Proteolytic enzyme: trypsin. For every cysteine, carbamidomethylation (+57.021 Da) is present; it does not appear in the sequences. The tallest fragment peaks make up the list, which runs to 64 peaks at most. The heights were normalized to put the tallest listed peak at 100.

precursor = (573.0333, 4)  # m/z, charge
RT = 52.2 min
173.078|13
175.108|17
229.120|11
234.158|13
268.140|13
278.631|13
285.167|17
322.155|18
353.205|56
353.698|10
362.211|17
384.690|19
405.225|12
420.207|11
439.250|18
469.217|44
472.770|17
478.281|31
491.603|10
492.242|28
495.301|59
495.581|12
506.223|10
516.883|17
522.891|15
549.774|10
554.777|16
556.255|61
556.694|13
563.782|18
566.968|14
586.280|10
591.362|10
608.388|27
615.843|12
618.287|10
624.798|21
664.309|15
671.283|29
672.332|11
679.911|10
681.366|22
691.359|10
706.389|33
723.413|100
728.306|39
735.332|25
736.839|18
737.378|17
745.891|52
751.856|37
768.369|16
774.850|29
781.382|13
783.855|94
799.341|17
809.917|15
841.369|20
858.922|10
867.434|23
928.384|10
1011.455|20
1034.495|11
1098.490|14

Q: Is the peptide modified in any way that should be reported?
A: Yes, modified as follows: oxidation on M19.

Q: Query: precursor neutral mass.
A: 2288.104 Da, found by subtracting 1.00728 from the m/z and multiplying the difference by 4.

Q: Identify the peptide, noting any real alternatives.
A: QRPLLDPSFHGLEAGDSFM[+15.9949]R
Match confidence: secure

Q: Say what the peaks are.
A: b6 723.413; y14++ 783.855; y4 556.255; b4 495.301; b6-H2O++ 353.205; b13++ 745.891; y3 469.217; y6 728.306; y14-CH4SO++ 751.856; b6-NH3 706.389; b4-NH3 478.281; y14-H2O++ 774.850; y5 671.283; b5 608.388; y13++ 735.332; b16++ 867.434; b12++ 681.366; y15++ 841.369; y2 322.155; b2 285.167; b13-NH3++ 737.378; y7 799.341; b6++ 362.211; y6-CH4SO 664.309; b15++ 809.917; y10 1098.490; b2-NH3 268.140; y4++ 278.631; y3-CH4SO 405.225; int(LD) 229.120; y10-CH4SO 1034.495; b16-NH3++ 858.922; b6-NH3++ 353.698; y8 928.384; b5-NH3 591.362

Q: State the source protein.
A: Polymorphic pseudokinase ROP5 (ROP5, F2YGR7), residues 163 to 182; the same sequence is also encoded elsewhere (other genes: 5).